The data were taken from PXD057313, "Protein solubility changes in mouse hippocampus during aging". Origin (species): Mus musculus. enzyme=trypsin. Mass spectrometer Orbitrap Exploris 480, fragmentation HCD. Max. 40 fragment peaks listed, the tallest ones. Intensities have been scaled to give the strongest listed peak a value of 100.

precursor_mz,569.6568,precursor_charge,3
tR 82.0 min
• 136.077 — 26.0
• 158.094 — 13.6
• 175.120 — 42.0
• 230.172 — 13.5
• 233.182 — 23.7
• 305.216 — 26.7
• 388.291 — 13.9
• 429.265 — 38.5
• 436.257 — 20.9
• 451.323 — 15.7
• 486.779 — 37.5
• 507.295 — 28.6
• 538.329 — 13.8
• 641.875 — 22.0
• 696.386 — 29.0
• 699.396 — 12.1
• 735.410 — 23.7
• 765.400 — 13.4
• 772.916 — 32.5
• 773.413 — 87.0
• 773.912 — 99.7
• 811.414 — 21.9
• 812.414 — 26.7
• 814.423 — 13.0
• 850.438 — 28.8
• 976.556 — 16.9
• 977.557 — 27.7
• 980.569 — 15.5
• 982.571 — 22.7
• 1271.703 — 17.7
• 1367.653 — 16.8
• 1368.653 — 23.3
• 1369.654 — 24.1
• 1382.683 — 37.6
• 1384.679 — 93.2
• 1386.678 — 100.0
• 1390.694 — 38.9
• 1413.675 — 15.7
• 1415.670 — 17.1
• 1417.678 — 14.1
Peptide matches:
1) [+304.2071]-MAIDDK[+304.2071]YSR, 0.99
Modifications: a TMTpro tag on the N-terminus and a TMTpro tag on K6
Molecular formula: C62[13C]14H125N15[15N]4O22S
Theoretical neutral mass: 1705.9318 Da
Matched intensity: 27%
Bonds covered: 6 of 8
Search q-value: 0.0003
Protein match: U4/U6.U5 tri-snRNP-associated protein 1 (Sart1, Q9Z315)
Neutral mass: 1705.949 Da
Order not shown by the fragments: I3-D4, Y7-S8
Ions assigned: y1 175.12, y4^2 429.27, y5^2 486.78, b5 850.44, b2 507.30, intact tag 305.22, immonium Y 136.08, b4 735.41, b6^2 641.88, b1 436.26, y8 1271.70, y1-NH3 158.09